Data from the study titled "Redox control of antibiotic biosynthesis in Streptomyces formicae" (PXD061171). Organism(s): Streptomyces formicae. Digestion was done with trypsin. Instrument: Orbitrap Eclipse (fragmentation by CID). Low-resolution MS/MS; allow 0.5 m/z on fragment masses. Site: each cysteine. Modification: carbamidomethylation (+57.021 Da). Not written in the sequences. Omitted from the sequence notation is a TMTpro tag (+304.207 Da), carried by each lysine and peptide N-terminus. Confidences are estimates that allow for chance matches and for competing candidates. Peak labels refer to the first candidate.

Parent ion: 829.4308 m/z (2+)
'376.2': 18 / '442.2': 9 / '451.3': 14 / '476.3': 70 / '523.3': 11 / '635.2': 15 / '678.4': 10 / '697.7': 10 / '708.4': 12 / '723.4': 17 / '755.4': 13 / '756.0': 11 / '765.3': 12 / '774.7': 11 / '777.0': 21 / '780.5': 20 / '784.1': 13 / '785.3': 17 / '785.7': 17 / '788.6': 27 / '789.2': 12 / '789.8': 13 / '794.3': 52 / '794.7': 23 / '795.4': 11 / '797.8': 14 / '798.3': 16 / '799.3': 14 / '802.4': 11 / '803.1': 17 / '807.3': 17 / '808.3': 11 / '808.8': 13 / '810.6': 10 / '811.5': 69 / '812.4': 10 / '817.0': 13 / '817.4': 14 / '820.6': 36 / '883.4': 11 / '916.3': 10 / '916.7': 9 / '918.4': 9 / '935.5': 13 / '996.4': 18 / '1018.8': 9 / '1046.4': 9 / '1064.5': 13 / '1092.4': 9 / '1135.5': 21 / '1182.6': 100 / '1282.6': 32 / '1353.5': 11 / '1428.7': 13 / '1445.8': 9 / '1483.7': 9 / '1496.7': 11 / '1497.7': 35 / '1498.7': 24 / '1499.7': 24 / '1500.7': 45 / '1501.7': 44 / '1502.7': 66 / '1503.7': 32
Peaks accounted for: b8 (1182.6), y4 (476.3), precursor-H2O++ (820.6), y11 (1282.6), y10 (1135.5), b1 (376.2), b6 (996.4), b4 (723.4), y9 (1064.5), y8 (935.5), b2 (523.3), b5 (883.4), y9-H2O (1046.4), y8-NH3 (918.4), b11 (1483.7)
Top candidate: AFAECLADSLTR, 99%
Modified residues: only the fixed ones | Molecular formula: C65[13C]7H117N17[15N]2O23S | Theoretical neutral mass: 1656.8466 Da | Precursor mass error: +0.3 ppm | Cleavages seen: 8 of 11 | Source protein: Transcriptional repressor protein (KY5_7408, A0A291QLN4) | Residues the ladder does not order: A7-D8, S9-T11